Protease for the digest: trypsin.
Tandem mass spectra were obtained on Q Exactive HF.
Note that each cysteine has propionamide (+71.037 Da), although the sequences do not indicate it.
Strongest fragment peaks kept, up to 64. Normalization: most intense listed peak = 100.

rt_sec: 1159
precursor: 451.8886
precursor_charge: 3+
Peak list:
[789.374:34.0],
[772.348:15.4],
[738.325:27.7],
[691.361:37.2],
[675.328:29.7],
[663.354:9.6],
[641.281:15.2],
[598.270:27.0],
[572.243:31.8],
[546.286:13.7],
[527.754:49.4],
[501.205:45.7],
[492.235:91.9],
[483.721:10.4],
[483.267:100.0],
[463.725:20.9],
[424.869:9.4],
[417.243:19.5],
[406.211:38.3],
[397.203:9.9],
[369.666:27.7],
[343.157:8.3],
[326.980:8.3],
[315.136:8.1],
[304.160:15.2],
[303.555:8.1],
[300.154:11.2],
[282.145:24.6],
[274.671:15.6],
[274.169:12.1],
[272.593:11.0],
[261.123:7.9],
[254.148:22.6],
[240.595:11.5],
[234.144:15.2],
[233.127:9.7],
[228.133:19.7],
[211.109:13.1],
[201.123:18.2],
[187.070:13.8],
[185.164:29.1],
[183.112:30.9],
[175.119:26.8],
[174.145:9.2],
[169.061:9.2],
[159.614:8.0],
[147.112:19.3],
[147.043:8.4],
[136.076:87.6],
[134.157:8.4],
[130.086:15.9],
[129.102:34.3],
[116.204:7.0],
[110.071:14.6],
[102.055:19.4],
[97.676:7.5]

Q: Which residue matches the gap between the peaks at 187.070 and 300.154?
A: The gap comes to 113.084. The residue that fits is leucine or isoleucine (L/I), residue mass 113.084.

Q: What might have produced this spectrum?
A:
1) EGLAGN[+0.9840]GRDPGPGR (high)

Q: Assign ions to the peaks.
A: a1 (102.055) | b2-H2O (169.061) | y1 (175.119) | b2 (187.070) | b3-H2O (282.145) | b3 (300.154) | y8-H2O^2 (397.203) | y8^2 (406.211) | y9^2 (463.725) | y5 (483.267) | y10-NH3^2 (483.721) | y10^2 (492.235) | y11^2 (527.754)

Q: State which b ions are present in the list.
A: b2 and b3.

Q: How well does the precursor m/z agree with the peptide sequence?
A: The calculated m/z comes out at 451.8884, for an error of +0.5 ppm.